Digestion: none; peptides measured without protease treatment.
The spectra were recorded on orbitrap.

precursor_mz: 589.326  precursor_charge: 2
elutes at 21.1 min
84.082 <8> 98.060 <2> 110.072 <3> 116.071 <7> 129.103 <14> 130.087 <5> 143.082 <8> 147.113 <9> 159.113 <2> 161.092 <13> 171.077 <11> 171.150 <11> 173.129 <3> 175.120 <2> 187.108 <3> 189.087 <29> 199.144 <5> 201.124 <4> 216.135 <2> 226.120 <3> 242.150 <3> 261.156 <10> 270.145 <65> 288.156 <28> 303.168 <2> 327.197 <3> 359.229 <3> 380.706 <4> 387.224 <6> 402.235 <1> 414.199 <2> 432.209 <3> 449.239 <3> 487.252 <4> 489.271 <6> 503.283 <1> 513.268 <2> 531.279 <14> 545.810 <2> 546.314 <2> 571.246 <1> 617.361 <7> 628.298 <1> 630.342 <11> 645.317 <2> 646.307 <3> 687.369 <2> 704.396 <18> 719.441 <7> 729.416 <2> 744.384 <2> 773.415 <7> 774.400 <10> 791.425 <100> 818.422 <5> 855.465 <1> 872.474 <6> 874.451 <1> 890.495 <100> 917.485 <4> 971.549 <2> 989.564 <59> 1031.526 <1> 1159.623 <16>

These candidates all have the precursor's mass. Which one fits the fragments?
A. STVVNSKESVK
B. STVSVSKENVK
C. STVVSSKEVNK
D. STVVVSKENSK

C, namely STVVSSKEVNK.

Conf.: almost certain, 99%
Fragment assignments:
y1	147.113
y2	261.156
y4	489.271
y5	617.361
y6	704.396
y7	791.425
y8	890.495
y9	989.564
y10^2	545.810
b2	189.087
b3	288.156
b4	387.224
b8	818.422
b9	917.485
y1-H2O	129.103
y1-NH3	130.087
y6-NH3	687.369
y7-H2O	773.415
y7-NH3	774.400
y8-H2O	872.474
y9-H2O	971.549
b2-H2O	171.077
b3-H2O	270.145
a2	161.092
a4	359.229
int VS-CO	159.113
int VV-CO	171.150
int TV-CO	173.129
int VS	187.108
int VV	199.144
int TV	201.124
int SK	216.135
int SSK	303.168
int VSSK	402.235
int SSKE	432.209
Imm-K-NH3	84.082